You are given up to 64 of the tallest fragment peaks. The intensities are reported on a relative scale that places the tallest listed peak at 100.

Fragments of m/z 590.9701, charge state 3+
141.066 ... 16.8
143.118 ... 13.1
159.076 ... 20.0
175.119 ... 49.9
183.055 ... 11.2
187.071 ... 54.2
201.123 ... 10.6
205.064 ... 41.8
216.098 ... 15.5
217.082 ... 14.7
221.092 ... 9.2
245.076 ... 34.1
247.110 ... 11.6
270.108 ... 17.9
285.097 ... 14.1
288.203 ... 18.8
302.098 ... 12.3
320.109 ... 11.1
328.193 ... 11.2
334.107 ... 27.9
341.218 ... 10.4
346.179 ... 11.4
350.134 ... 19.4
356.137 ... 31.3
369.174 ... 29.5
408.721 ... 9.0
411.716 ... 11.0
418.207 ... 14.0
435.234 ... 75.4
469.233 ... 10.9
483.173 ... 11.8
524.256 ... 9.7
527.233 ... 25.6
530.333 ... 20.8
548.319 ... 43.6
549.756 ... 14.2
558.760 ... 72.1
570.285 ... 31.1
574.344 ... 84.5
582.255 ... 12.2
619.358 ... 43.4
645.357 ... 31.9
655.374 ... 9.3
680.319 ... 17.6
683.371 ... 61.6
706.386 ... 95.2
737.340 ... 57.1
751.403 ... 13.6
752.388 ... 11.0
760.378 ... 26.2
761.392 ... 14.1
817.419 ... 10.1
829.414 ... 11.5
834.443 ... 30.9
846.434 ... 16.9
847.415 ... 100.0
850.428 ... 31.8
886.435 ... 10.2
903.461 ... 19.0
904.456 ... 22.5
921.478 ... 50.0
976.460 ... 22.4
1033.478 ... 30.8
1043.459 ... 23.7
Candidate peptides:
- M(ox)HAPGK(ac)GLSQSALPYR | favoured
- (ac)-M(ox)HAPGKGLSQSALPYR | outside chance
Too few site-determining ions to place the modification firmly.
Source protein: Small ribosomal subunit protein uS15 (RPS13, P62277); Position in protein: 4-19; Species: Homo sapiens
Identified fragments under the best match: 143.118 immonium K(ac), 175.119 y1, 285.097 b2, 341.218 int(K(ac)GL), 356.137 b3, 369.174 b7^2+, 408.721 y7-H2O^2+, 418.207 y3-NH3, 435.234 y3, 469.233 b9^2+, 524.256 b10-H2O^2+, 548.319 y4, 619.358 y5, 680.319 b6, 706.386 y6, 737.340 b7, 817.419 y7-NH3, 834.443 y7, 850.428 b8, 903.461 y8-H2O, 904.456 y8-NH3, 921.478 y8

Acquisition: The biological source of the sample is Homo sapiens. Sample conditions: run type: fraction series; strain: Jurkat; material: cell lysate; extract: ubiquitinated peptides (COFRADIC enrichment); method: Q Exactive. The proteins underwent trypsin digestion. Peptide fragmentation: HCD.